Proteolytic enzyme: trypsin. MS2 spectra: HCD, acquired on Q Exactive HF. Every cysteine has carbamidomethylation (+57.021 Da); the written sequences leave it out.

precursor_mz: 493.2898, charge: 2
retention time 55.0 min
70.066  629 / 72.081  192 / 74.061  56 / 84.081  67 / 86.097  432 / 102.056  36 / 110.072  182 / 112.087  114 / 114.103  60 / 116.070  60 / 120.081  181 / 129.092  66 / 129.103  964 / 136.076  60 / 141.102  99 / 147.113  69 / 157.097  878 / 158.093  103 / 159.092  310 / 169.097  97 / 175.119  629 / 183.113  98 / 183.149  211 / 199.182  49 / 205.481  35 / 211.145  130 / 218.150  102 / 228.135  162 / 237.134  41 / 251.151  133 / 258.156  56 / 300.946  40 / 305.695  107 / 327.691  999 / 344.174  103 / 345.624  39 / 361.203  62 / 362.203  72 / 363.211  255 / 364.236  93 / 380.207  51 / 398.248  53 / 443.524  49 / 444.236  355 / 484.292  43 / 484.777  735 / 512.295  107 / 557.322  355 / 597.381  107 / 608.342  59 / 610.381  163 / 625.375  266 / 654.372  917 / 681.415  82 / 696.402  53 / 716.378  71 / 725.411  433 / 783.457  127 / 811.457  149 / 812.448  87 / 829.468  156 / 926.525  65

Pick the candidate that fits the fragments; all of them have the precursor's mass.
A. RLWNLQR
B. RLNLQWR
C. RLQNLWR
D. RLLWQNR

Candidate C. In terms of matched b and y ions, the counts are 4 for A, 6 for B, 8 for C and 4 for D.

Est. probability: 99%
Peaks accounted for:
m/z 86.097: imm. L/I
m/z 112.087: imm. R-NH3
m/z 158.093: y1-NH3+
m/z 159.092: imm. W
m/z 175.119: y1+
m/z 344.174: y2-NH3+
m/z 361.203: y2+
m/z 398.248: b3+
m/z 484.292: parent-H2O++
m/z 484.777: parent-NH3++
m/z 512.295: b4+
m/z 597.381: a5+
m/z 608.342: b5-NH3+
m/z 625.375: b5+
m/z 716.378: y5+
m/z 783.457: a6+
m/z 811.457: b6+
m/z 812.448: y6-NH3+
m/z 829.468: y6+